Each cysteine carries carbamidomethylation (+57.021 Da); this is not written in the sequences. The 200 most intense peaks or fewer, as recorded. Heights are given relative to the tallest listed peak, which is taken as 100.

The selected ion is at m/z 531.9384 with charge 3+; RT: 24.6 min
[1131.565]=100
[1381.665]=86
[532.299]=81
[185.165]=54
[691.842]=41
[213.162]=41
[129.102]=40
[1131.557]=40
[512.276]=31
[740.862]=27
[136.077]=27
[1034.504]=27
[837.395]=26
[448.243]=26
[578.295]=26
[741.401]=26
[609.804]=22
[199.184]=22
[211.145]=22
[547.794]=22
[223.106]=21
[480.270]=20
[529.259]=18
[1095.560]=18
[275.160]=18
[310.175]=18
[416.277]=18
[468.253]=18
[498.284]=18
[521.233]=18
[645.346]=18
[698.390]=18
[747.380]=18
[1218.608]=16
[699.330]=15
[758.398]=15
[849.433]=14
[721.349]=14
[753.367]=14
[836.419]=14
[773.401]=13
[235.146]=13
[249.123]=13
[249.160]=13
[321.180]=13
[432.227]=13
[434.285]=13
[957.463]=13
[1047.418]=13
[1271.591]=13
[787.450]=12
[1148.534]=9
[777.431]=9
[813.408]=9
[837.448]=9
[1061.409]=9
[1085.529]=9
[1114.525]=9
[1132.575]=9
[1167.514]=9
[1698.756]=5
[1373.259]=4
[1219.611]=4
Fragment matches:
321.180,y3
1034.504,y9
1131.565,y10
1218.608,y11
609.804,y11^2
1381.665,y12
740.862,y13^2
213.162,b2
129.102,y1-H2O
1114.525,y10-NH3
185.165,a2
136.077,imm(Y)
1132.575,y10 isotope
1219.611,y11 isotope
Peptide: IVYSPEEARDISSK
Estimated probability: 90%
PTMs: none
Error: -7.0 ppm
Measured neutral mass: 1592.793 Da

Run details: This one is from Cyprinus carpio. The sample: material: skin mucus; treatment: Ichthyophthirius multifiliis exposure by cohabitation; time: 1 day post-exposure; group: exposed 1 day. The peptides come from proteins digested with trypsin. Mass spectrometer: TripleTOF 5600.